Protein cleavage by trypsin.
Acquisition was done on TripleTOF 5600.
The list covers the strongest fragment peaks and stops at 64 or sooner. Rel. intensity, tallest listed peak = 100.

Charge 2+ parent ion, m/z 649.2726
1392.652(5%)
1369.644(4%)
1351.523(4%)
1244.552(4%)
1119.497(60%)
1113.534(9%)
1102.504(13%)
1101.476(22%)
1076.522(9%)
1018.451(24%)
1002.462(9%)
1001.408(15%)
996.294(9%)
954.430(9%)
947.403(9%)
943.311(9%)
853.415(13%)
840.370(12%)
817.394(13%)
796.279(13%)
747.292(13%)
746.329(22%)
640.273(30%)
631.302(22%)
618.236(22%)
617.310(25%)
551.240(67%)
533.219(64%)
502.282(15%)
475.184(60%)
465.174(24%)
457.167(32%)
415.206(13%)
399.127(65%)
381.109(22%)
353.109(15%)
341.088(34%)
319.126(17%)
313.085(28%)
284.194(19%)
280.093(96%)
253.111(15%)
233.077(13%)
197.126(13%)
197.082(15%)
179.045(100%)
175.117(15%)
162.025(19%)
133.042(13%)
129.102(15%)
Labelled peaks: [(179.05, "y1"), (280.09, "y2"), (465.17, "y4"), (796.28, "y7"), (943.31, "y8"), (284.19, "b3"), (746.33, "b7"), (947.40, "b9"), (1018.45, "b10"), (1119.50, "b11"), (1001.41, "b10-NH3"), (1101.48, "b11-H2O"), (640.27, "prec-H2O 2+"), (133.04, "imm C(cam)")]
Call: GILAM(+15.99)DESNATC(+57.02)
Match confidence: 99%
Formula: C50H84N14O22S2; Precursor error: -1.5 ppm; Explained intensity: 38%; Bonds covered: 8 of 11; Measured neutral mass: 1296.531 Da